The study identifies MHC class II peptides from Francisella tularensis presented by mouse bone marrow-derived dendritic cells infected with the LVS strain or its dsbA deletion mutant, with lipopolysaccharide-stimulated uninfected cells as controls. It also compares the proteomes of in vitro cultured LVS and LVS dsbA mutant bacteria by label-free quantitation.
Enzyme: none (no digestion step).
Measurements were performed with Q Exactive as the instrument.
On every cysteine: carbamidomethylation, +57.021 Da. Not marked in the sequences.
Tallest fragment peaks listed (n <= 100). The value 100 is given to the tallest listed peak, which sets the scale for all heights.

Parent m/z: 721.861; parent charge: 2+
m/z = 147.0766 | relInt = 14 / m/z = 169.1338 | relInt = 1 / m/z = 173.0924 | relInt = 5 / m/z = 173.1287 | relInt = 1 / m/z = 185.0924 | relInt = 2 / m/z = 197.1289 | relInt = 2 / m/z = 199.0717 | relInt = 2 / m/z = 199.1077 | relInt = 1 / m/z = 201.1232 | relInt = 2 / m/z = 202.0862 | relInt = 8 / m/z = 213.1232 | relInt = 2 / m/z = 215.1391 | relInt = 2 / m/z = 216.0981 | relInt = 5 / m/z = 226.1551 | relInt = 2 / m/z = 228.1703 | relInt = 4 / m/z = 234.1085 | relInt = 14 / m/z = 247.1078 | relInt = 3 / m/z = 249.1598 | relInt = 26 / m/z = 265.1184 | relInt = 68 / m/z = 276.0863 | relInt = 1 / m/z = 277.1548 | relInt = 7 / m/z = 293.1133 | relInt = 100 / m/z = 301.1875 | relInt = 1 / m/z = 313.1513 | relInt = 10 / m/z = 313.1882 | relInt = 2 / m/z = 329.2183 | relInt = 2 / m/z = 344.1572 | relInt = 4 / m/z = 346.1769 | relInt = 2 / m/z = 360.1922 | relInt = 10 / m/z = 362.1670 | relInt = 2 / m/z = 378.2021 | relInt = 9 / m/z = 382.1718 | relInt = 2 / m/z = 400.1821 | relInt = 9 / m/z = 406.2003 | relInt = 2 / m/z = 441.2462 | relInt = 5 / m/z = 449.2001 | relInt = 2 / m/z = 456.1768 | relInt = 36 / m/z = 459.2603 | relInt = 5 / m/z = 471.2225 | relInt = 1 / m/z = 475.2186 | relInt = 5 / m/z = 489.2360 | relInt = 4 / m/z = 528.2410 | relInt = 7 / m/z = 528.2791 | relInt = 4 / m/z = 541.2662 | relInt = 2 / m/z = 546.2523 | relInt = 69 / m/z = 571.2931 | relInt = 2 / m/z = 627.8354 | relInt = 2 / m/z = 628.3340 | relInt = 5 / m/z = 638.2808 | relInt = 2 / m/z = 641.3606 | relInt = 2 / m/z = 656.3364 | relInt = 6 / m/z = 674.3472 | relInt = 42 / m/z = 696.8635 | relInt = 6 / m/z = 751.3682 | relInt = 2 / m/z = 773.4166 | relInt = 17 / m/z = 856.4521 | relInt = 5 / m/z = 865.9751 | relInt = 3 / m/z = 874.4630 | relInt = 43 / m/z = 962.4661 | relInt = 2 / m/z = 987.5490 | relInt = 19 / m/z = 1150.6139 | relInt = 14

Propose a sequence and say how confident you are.
YEYITVKPSQSQ (0.99)

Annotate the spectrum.
147.0766 → y1
173.1287 → int(TV-CO)
185.0924 → int(PS)
197.1289 → int(IT-H2O)
201.1232 → int(TV)
215.1391 → int(IT)
216.0981 → y2-H2O
226.1551 → int(KP)
228.1703 → int(VK)
234.1085 → y2
249.1598 → int(YI-CO)
265.1184 → a2
277.1548 → int(YI)
293.1133 → b2
313.1513 → int(PSQ)
313.1882 → int(KPS)
329.2183 → int(TVK)
344.1572 → y3-H2O
362.1670 → y3
378.2021 → y7-H2O²⁺
400.1821 → int(PSQS)
406.2003 → int(EYI)
441.2462 → int(KPSQ)
449.2001 → y4
456.1768 → b3
528.2410 → y5-H2O
546.2523 → y5
656.3364 → y6-H2O
674.3472 → y6
751.3682 → b6-H2O
773.4166 → y7
856.4521 → y8-H2O
874.4630 → y8
987.5490 → y9
1150.6139 → y10

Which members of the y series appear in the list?
y1, y2, y3, y4, y5, y6, y7, y8, y9 and y10.

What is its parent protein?
Natural resistance-associated macrophage protein 2 (Slc11a2, P49282, Mus musculus), residues 224 to 235.

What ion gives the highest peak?
m/z 293.1133 is assigned as b2, that is, the first 2 residues (YE), charge 1+.

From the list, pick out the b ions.
b2 and b3.